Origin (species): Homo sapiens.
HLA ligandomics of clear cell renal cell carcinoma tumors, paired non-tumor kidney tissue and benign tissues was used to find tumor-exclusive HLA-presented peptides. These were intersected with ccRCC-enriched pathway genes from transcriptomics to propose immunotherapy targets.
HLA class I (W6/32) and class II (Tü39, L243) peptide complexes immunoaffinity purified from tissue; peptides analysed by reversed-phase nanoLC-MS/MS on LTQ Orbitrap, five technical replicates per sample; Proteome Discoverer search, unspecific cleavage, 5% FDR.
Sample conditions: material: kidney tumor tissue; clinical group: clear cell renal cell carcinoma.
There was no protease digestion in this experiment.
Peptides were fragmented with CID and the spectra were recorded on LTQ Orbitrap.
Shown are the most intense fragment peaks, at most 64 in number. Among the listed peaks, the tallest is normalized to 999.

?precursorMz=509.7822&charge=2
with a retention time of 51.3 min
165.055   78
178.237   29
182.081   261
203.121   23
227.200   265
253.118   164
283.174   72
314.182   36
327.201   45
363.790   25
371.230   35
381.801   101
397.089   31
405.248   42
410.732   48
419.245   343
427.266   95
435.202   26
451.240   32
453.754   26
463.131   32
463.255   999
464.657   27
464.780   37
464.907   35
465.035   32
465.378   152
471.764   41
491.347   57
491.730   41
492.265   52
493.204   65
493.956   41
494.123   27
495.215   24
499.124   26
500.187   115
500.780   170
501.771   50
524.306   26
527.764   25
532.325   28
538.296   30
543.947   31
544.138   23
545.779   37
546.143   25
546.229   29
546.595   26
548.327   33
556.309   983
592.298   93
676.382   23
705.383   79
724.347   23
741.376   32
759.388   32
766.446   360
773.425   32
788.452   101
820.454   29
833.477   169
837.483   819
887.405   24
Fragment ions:
y4+	463.255
b5+	556.309
b8+	837.483
b7+	766.446
b8++	419.245
y1+	182.081
p-H2O++	500.780
y7+	833.477
y2+	253.118
b4+	427.266
y5+	592.298
y6+	705.383
b8-NH3++	410.732
b3+	314.182
internal-KLE	371.230
b5-H2O+	538.296
b8-NH3+	820.454
Proposed sequence: GQKLEPLAY
How sure: confident, 99%
Not ruled out: -
Modifications: none
Chemical formula: C47H75N11O14
Precursor mass error: +0.3 ppm
Bonds covered: 6 of 8
Species: Homo sapiens
Order not fixed by the main ion series: G1-Q2, P6-L7